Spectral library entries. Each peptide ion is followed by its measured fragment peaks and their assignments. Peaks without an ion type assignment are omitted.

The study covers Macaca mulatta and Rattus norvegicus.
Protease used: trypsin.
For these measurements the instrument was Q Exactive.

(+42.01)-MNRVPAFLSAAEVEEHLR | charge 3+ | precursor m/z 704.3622
173.127(17) [internal LS-CO]
175.118(33) [y1]
183.112(14) [internal LS-H2O]
201.122(29) [internal LS]
288.200(15) [y2]
425.259(19) [y3]
520.765(17) [b9-H2O^2+]
543.265(29) [b4]
554.299(18) [y4]
683.347(45) [y5]
711.357(81) [b6]
782.414(52) [y6]
858.423(100) [b7]
911.456(39) [y7]
971.498(18) [b8]
982.485(52) [y8]
1040.521(16) [b9-H2O]
1053.523(29) [y9]
1140.550(39) [y10]
Conf.: 0.99

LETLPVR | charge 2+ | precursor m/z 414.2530
70.066(57) [imm(P)]
72.081(15) [imm(V)]
84.045(8) [imm(E-H2O)]
86.097(100) [imm(L/I)]
102.055(10) [imm(E)]
169.134(4) [internal PV-CO]
175.119(16) [y1]
197.128(8) [internal PV]
215.138(41) [a2]
243.133(21) [b2]
326.170(5) [b3-H2O]
344.182(4) [b3]
354.212(11) [y3-NH3]
371.239(31) [y3]
484.323(9) [y4]
585.370(56) [y5]
696.403(8) [y6-H2O]
714.411(11) [y6]
Conf.: 0.99

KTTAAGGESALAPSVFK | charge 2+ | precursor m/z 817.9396
120.081(10) [imm(F)]
129.102(66) [y1-H2O]
130.086(10) [y1-NH3]
147.112(20) [y1]
167.081(9) [internal PS-H2O]
185.092(8) [internal PS]
212.138(10) [b2-H2O]
230.149(9) [b2]
256.129(8) [internal APS]
266.149(11) [internal PSV-H2O]
276.170(7) [y2-H2O]
284.160(9) [internal PSV]
294.180(44) [y2]
393.250(9) [y3]
455.261(7) [b5-H2O]
473.270(13) [b5]
577.332(100) [y5]
648.369(34) [y6]
716.352(8) [b8]
761.452(13) [y7]
832.491(10) [y8]
874.424(11) [b10]
919.524(18) [y9]
987.509(20) [b11]
1040.529(8) [b12-H2O]
1048.560(7) [y10]
1058.541(53) [b12]
1105.584(13) [y11]
1162.606(47) [y12]
1233.642(28) [y13]
1304.680(14) [y14]
1405.728(21) [y15]
1506.771(13) [y16]
Conf.: 0.99